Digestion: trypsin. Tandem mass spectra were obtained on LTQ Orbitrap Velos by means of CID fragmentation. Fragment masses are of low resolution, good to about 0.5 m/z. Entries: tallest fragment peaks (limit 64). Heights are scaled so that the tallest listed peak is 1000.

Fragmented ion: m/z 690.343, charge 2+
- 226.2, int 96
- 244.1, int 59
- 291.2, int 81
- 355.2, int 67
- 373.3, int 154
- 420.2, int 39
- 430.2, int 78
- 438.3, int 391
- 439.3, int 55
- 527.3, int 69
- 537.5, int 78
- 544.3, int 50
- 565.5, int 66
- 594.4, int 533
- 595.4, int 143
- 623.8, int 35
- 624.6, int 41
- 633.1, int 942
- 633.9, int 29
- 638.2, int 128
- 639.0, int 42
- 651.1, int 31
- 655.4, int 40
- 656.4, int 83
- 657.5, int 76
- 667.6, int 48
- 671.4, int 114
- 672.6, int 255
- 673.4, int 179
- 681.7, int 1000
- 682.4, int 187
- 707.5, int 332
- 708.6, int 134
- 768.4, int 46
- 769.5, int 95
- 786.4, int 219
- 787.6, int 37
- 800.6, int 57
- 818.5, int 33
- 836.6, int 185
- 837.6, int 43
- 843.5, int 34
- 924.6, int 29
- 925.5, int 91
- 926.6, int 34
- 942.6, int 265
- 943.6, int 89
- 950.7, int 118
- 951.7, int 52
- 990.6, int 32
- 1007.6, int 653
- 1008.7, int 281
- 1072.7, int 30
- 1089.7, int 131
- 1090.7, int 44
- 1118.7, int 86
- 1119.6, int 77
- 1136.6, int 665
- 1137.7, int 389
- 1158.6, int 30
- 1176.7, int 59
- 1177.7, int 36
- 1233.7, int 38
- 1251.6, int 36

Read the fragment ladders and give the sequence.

The precursor sits at m/z 690.343 with charge 2+, so the neutral mass is 1378.671 Da.

y series from the C-terminal end, starting value H2O + H+ (19.018):
y(n) 291.2: +272.2 = residues not identified by this step
y(n) 438.3: +147.1 = F
y(n) 537.5: +99.2 = V
y(n) 594.4: +56.9 = G
y(n) 707.5: +113.1 = L/I
y(n) 836.6: +129.1 = E
y(n) 950.7: +114.1 = N
y(n) 1007.6: +56.9 = G
y(n) 1136.6: +129.0 = E
MH+ exceeds the last y ion by 243.1, corresponding to a gap, perhaps D + K/Q, or E + N, or G + W, or R + S

b ions: N-terminus first, starting mass one proton (1.007):
b2 244.1: +243.1 = a gap, perhaps D + K/Q, or E + N, or G + W, or R + S
b3 373.3: +129.2 = E
b4 430.2: +56.9 = G
b5 544.3: +114.1 = N
b6 673.4: +129.1 = E
b7 786.4: +113.0 = L/I
b8 843.5: +57.1 = G
b9 942.6: +99.1 = V
b10 1089.7: +147.1 = F
b11 1176.7: +87.0 = S
b12 1233.7: +57.0 = G
From: last b ion; to: whole peptide (MH+ - H2O); difference: 128.0 = K/Q

Reading, N- to C-terminus: (243.1 Da)EGNELGVFSG(K/Q) (unresolved stretches are given as masses). L is written for L/I.

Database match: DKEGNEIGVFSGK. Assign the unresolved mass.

243.1 Da is DK, whose residues add up to 243.122.
The peptide's calculated mass is 1378.673 Da.

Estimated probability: 99%
Matched peaks: 681.7 -> parent-H2O 2+, 633.1 -> y12 2+, 1136.6 -> y11, 1007.6 -> y10, 594.4 -> y6, 438.3 -> y4, 1137.7 -> y11 isotope, 707.5 -> y7, 1008.7 -> y10 isotope, 942.6 -> b9, 786.4 -> b7, 836.6 -> y8, 673.4 -> b6, 373.3 -> b3, 595.4 -> y6 isotope, 708.6 -> y7 isotope, 1089.7 -> b10, 950.7 -> y9, 226.2 -> b2-H2O, 769.5 -> b7-NH3, 925.5 -> b9-NH3, 943.6 -> b9 isotope, 1118.7 -> y11-H2O, 656.4 -> b6-NH3, 291.2 -> y3, 430.2 -> b4, 537.5 -> y5, 527.3 -> b5-NH3, 355.2 -> b3-H2O, 244.1 -> b2, 1176.7 -> b11, 439.3 -> y4 isotope, 951.7 -> y9 isotope, 544.3 -> b5, 768.4 -> b7-H2O, 1090.7 -> b10 isotope, 837.6 -> y8 isotope, 655.4 -> b6-H2O, 420.2 -> y4-H2O, 1233.7 -> b12, 787.6 -> b7 isotope, 1177.7 -> b11 isotope, 843.5 -> b8, 926.6 -> b9-NH3 isotope, 818.5 -> y8-H2O, 990.6 -> y10-NH3, 1158.6 -> b11-H2O, 1072.7 -> b10-NH3, 924.6 -> b9-H2O